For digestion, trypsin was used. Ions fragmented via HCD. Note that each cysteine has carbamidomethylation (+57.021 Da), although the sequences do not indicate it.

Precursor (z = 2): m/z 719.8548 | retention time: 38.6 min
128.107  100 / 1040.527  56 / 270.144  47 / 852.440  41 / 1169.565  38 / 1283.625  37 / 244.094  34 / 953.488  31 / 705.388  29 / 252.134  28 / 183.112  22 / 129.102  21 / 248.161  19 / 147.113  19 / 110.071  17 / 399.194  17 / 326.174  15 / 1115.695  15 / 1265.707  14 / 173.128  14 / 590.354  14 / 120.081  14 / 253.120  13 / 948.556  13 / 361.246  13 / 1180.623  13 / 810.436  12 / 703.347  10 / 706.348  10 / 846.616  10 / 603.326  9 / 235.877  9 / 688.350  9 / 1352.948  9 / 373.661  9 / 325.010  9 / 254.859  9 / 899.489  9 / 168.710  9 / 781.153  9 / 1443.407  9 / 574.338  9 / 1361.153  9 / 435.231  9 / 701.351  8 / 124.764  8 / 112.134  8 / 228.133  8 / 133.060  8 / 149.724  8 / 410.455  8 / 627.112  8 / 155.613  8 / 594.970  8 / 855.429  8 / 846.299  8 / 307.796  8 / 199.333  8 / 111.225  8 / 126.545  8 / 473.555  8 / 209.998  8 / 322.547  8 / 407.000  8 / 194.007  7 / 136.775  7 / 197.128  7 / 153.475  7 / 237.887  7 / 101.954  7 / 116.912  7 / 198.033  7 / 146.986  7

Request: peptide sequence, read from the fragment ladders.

Precursor m/z 719.8548 at 2+ works out to 1437.695 Da neutral mass.

The y series goes from the C-terminus, and its starting value is water plus a proton (19.018):
y1 147.113: +128.095 = K
y2 248.161: +101.048 = T
y3 361.246: +113.085 = L/I
y5 590.354: +229.108 = a gap that could be Q + T
y6 705.388: +115.034 = D
y7 852.440: +147.052 = F
y8 953.488: +101.048 = T
y9 1040.527: +87.039 = S
y10 1169.565: +129.038 = E
y11 1283.625: +114.060 = N
From the last y ion to the whole peptide (MH+): 155.08 = L/I with the terminal +42.01

b series from the N-terminal end, starting value H+ (1.007):
b? 270.144: +269.137 = unidentified residues
b? 399.194: +129.050 = E

Result: [Acetyl]-LNESTFD<gap 229.108>LTK, incomplete where a mass is shown. Any L could be I.

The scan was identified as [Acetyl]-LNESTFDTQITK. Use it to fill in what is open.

The gap of 229.108 is TQ, calculated 229.106.
The peptide's calculated mass is 1437.699 Da.

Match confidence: confident
Identified fragments:
120.081 imm. F
128.107 a1
129.102 y1-H2O
147.113 y1
244.094 internal NE
248.161 y2
252.134 b2-H2O
253.120 b2-NH3
270.144 b2
361.246 y3
399.194 b3
590.354 y5
688.350 y6-NH3
705.388 y6
852.440 y7
953.488 y8
1040.527 y9
1169.565 y10
1283.625 y11